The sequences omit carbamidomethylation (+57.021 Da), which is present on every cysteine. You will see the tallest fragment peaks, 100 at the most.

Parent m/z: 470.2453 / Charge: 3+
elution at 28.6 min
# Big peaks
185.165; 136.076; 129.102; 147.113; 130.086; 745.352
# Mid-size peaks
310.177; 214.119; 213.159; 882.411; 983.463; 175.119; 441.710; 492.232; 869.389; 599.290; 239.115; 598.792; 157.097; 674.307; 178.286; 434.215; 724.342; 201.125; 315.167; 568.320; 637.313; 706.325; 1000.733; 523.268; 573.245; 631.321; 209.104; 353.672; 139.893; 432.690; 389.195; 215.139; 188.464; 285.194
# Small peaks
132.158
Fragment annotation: 147.113 is y1+ +K; 310.177 is y2+ +Y; 674.307 is y5+ +NSY; 745.352 is y6+ +A; 882.411 is y7+ +H; 441.710 is y7++; 983.463 is y8+ +T; 492.232 is y8++; 598.792 is y11++ +GGV; 213.159 is b2+ +IV; 129.102 is y1-H2O+; 130.086 is y1-NH3+; 185.165 is a2+; 157.097 is internal VG; 201.125 is internal VT; 209.104 is internal HA; 214.119 is internal VGG; 239.115 is internal TH; 315.167 is internal GGVT; 136.076 is immonium Y; 599.290 is y11++ iso1
Peptide matches:
1. IVGGVTHANSYYK	almost certain, 99%
Modified residues: none | Chemical formula: C64H97N17O19 | Matched intensity: 78% | Protein: Trimeric intracellular cation channel type B (TMEM38B, Q9NVV0) | Position in protein: 126-138 | Species: Homo sapiens | Stretches of unproven order: I1-V2, G3-V5, N9-Y11

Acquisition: The sample was sourced from Homo sapiens. Recorded for this sample: strain: OSU-CLL; material: cells; treatment: alkyne-tagged analog 19; time: 2 h; extract: click-chemistry biotin azide streptavidin pull-down, tryptic digest. For digestion, trypsin was used. Spectra were recorded on Orbitrap Fusion Lumos using HCD fragmentation.